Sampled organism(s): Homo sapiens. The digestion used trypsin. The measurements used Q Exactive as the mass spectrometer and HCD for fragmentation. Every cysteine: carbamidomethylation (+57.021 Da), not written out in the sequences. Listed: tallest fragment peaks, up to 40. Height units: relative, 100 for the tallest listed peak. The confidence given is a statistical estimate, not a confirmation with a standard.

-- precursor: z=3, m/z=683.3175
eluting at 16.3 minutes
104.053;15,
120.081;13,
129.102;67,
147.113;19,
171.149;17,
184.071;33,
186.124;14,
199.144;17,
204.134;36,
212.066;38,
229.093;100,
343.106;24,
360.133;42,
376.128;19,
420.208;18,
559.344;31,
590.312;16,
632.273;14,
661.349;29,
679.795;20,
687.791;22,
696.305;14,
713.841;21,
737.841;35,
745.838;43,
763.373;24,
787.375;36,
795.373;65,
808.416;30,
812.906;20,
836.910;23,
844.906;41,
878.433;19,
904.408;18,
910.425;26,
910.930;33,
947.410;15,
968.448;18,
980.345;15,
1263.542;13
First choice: NNMVVVQGDKHQM[+15.9949]MSEGK
Conf.: possible, 50%
Could also be: NNMVVVQGDKHQMM[+15.9949]SEGK - possible, 45%
Localization is not certain.
Protein's organism: Homo sapiens | Measured neutral mass: 2046.931 Da
Assignments (first sequence): {"104.053": "immonium M", "129.102": "y1-H2O", "147.113": "y1", "171.149": "int. VV-CO", "186.124": "y2-H2O", "199.144": "int. VV", "204.134": "y2", "212.066": "b2-NH3", "229.093": "b2", "343.106": "b3-NH3", "360.133": "b3", "420.208": "y4", "632.273": "y11²⁺", "687.791": "y12-NH3²⁺", "696.305": "y12²⁺", "713.841": "y13-CH4SO²⁺", "745.838": "y13²⁺", "763.373": "y14-CH4SO²⁺", "795.373": "y14²⁺", "812.906": "y15-CH4SO²⁺", "844.906": "y15²⁺", "878.433": "y16-CH4SO²⁺", "910.425": "y16²⁺", "910.930": "y16²⁺+i", "1263.542": "y11"}